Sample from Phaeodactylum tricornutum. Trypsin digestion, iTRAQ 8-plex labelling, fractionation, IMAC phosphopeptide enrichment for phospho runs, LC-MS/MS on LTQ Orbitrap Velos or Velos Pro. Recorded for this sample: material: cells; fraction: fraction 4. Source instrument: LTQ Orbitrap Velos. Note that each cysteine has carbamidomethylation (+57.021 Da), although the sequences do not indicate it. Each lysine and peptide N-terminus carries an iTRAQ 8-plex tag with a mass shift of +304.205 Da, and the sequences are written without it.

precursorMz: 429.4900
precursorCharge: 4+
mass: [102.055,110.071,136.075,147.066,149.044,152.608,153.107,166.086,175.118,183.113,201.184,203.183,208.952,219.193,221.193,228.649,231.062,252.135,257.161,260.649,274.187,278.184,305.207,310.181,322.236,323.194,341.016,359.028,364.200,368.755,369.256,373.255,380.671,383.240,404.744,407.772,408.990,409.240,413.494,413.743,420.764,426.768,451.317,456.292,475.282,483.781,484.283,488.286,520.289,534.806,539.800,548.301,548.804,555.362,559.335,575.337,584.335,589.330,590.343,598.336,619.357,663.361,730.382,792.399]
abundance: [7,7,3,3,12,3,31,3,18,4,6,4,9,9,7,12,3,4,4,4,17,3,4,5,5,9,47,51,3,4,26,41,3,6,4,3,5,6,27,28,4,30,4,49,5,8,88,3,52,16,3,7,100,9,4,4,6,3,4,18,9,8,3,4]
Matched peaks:
- 175.118: y1 +R
- 274.187: y2 +V
- 373.255: y3 +V
- 520.289: y4 +M[+15.9949]
- 260.649: y4^2+
- 619.357: y5 +V
- 310.181: y5^2+
- 369.256: b1^2+ +K
- 426.768: b2^2+ +D
- 484.283: b3^2+ +D
- 548.804: b4^2+ +E
- 598.336: b5^2+ +V
- 257.161: y2-NH3
- 456.292: y4-CH4SO
- 228.649: y4-CH4SO^2+
- 252.135: y4-NH3^2+
- 555.362: y5-CH4SO
- 278.184: y5-CH4SO^2+
- 730.382: y6-H2O
- 475.282: b3-H2O^2+
- 539.800: b4-H2O^2+
- 589.330: b5-H2O^2+
- 413.494: precursor-CH4SO^4+
- 231.062: DD internal
- 102.055: immonium E
- 305.207: tag ion
- 413.743: precursor-CH4SO^4+ M+1
Peptide call: KDDEVM[+15.9949]VVR, 99%
Mods: oxidation on M6
Formula: C59[13C]14H127N19[15N]2O23S
Calculated monoisotopic mass: 1713.9545 Da
Mass error: -13.7 ppm
Explained intensity: 64%
Precursor neutral mass: 1713.931 Da
Residues the ladder does not order: none